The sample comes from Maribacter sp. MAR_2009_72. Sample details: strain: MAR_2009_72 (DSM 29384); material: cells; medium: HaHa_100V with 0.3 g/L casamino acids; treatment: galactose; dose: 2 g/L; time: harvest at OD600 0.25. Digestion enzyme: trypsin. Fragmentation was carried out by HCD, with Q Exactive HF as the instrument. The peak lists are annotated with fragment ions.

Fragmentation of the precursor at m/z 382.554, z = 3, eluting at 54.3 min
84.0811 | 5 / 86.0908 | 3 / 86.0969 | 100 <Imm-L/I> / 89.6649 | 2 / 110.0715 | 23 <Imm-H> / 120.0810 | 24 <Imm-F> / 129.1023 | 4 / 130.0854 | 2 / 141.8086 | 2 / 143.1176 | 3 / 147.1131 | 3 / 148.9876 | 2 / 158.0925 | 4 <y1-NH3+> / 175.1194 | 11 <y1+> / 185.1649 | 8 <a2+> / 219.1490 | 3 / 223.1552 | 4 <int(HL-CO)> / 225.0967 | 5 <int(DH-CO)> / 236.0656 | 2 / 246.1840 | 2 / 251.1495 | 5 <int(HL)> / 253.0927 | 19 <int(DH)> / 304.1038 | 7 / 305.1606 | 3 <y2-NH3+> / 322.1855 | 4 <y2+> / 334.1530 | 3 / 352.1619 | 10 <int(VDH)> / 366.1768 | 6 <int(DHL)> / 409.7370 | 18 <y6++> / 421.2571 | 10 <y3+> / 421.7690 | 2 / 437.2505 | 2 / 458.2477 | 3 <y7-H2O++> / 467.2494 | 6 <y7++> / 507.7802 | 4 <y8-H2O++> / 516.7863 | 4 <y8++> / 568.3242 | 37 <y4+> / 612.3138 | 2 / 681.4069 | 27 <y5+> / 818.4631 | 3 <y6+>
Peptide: IVDHLFVFR
Posterior probability: 99%
Mods: none
Elemental formula: C56H84N14O12
Monoisotopic mass: 1144.6393 Da
Explained intensity: 88%
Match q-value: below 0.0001
Observed mass: 1144.640 Da